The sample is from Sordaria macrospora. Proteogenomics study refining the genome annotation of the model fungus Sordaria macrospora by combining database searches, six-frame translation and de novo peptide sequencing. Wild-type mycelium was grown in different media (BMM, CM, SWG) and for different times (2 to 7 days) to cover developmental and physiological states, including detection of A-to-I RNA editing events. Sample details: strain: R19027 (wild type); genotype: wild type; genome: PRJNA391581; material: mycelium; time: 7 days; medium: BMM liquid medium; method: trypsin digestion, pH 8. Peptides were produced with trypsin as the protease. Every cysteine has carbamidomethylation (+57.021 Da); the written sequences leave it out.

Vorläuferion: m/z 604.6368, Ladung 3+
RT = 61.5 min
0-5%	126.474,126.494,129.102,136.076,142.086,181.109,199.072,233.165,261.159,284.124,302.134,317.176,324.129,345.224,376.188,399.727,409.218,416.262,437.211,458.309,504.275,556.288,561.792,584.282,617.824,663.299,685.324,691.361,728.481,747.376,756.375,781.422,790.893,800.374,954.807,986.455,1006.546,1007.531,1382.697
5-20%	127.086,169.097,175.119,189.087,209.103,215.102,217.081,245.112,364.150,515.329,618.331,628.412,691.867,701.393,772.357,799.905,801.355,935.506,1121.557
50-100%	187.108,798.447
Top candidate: DVSEFLDAHPGGEAVLR, 98%
Elemental formula: C79H122N22O27
Monoisotopic mass: 1810.8850 Da
Bond coverage: 11 of 16
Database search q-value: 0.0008
Species: Sordaria macrospora
Neutral mass: 1810.889 Da
Termini: one end was not made by the enzyme
Fragment annotation: 798.447 (y8); 187.108 (a2); 215.102 (b2); 935.506 (y9); 217.081 (SE internal); 701.393 (y7); 1121.557 (y11); 175.119 (y1); 209.103 (AH internal); 364.150 (SEF internal); 189.087 (SE-CO internal); 324.129 (DAH internal); 1006.546 (y10); 691.361 (y13++); 458.309 (y4); 437.211 (LDAH internal); 284.124 (b3-H2O); 617.824 (y12++); 376.188 (FLD internal); 302.134 (b3); 790.893 (y15-NH3++); 399.727 (y8++); 261.159 (FL internal); 181.109 (AH-CO internal); 781.422 (y8-NH3); 233.165 (FL-CO internal); 747.376 (y14-NH3++); 199.072 (SE-H2O internal)